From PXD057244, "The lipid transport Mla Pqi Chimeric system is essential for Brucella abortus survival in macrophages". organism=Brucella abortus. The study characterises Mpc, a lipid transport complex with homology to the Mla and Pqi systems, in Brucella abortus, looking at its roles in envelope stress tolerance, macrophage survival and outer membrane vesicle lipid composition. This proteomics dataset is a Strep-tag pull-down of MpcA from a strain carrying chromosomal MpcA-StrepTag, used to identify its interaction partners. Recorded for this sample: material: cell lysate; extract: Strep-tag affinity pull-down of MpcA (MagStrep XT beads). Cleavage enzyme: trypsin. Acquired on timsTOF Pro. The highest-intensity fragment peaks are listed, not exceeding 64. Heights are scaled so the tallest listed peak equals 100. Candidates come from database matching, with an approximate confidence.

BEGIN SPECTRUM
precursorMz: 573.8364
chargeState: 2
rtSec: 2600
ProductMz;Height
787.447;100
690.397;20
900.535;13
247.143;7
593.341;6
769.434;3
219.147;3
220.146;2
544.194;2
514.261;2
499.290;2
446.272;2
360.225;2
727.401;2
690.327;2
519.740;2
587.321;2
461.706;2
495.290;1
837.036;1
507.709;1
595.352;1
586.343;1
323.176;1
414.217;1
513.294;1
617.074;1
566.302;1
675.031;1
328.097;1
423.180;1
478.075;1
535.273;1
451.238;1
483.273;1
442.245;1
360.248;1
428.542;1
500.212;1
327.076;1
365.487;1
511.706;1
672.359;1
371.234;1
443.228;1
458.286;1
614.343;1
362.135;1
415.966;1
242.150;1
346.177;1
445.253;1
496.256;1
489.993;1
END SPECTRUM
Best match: FVIPPFTAVR
P(correct): 99%
Next best: none
PTMs: none; Molecular formula: C57H87N13O12; Mass error: -1.3 ppm; Backbone bonds with an ion: 5 of 9; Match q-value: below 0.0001; From protein: L-erythrulose-1-phosphate isomerase (eryH, P0C119); Organism: Brucella abortus; Order not shown by the fragments: F1-V2, T7-R10
Peaks accounted for: 446.272 is y4; 593.341 is y5 +F; 690.397 is y6 +P; 787.447 is y7 +P; 900.535 is y8 +I; 247.143 is b2 +FV; 360.225 is b3 +I; 769.434 is y7-H2O; 219.147 is a2; 346.177 is int. PFT; 443.228 is int. PPFT